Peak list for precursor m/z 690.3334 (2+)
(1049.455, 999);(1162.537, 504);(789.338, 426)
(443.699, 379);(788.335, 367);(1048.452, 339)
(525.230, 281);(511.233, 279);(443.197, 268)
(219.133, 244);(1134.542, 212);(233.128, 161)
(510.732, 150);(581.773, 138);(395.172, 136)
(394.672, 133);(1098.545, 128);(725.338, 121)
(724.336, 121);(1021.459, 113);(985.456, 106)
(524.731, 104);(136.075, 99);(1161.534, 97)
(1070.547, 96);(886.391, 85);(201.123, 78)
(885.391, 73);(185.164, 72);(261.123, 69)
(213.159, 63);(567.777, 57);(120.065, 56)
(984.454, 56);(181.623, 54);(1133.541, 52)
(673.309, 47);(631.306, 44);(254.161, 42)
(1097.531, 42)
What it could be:
- RPASNM(ox)DPYIVT, probability 0.99
Formula: C59H94N16O20S; Monoisotopic mass: 1378.6551 Da; Precursor error: -2.1 ppm; Intensity explained: 34%; Backbone bonds with an ion: 7 of 11; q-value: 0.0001; Measured neutral mass: 1378.652 Da; Stretches of unproven order: R1-P2, A3-M6
Annotation: y(1) = 120.065 | immonium Y = 136.075 | y(2)-H2O = 201.123 | y(2) = 219.133 | b(2) = 254.161 | b(7)++ = 394.672 | b(7)++ 13C = 395.172 | b(8)++ = 443.197 | b(9)++ = 524.731 | b(6) = 673.309 | b(7)-CH4SO = 724.336 | b(7) = 788.335 | b(8) = 885.391 | b(9)-CH4SO = 984.454 | b(9) = 1048.452 | b(10)-CH4SO = 1097.531 | a(10) = 1133.541 | b(10) = 1161.534

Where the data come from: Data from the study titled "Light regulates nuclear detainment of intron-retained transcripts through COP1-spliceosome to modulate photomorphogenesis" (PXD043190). Derived from Arabidopsis thaliana. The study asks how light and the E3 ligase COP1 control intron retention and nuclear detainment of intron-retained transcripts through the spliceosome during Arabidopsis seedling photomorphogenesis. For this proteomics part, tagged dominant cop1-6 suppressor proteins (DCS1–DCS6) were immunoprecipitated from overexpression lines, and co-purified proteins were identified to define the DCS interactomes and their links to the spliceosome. Recorded for this sample: genotype: DCS1 overexpression (YFP tag); treatment: immunoprecipitation bait DCS1 (YFP tag). Digestion protease: trypsin. Fragmentation: HCD; instrument: Orbitrap Fusion.